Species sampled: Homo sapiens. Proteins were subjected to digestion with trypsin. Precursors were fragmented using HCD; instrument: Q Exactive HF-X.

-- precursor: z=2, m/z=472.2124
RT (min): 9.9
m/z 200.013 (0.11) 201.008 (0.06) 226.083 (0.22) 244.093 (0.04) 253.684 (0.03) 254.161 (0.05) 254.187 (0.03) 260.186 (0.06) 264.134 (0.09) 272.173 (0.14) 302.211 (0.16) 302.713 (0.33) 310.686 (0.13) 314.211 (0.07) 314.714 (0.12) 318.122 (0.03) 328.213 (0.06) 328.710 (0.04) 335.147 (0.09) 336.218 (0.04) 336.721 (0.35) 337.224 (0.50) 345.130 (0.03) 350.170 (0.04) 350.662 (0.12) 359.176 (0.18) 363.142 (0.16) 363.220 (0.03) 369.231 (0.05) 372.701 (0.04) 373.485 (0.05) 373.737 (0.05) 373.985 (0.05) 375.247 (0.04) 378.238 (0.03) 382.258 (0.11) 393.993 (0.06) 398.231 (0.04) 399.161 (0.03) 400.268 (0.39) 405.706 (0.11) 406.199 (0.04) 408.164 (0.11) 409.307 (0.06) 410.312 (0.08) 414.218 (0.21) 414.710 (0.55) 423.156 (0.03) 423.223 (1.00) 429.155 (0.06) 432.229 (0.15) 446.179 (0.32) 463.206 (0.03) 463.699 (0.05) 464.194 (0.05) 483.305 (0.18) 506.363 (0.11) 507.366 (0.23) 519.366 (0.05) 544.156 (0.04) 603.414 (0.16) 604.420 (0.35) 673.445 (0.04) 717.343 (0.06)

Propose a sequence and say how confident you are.
[Gln->pyro-Glu]-QNHT[Phospho]PRK (95%)

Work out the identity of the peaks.
423.22 -> precursor-H3PO4++ | 400.27 -> y3 | 446.18 -> b4-H3PO4 | 226.08 -> b2 | 483.31 -> y4-H3PO4 | 363.14 -> b3 | 310.69 -> y5-H3PO4++ | 382.26 -> y3-H2O | 335.15 -> a3 | 463.70 -> precursor-NH3++ | 350.17 -> b6-H3PO4++ | 544.16 -> b4 | 463.21 -> precursor-H2O++ | 399.16 -> b6++ | 345.13 -> b3-H2O

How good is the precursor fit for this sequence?
Theory gives m/z 472.2109; the error is then +3.1 ppm.

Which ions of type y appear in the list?
y3.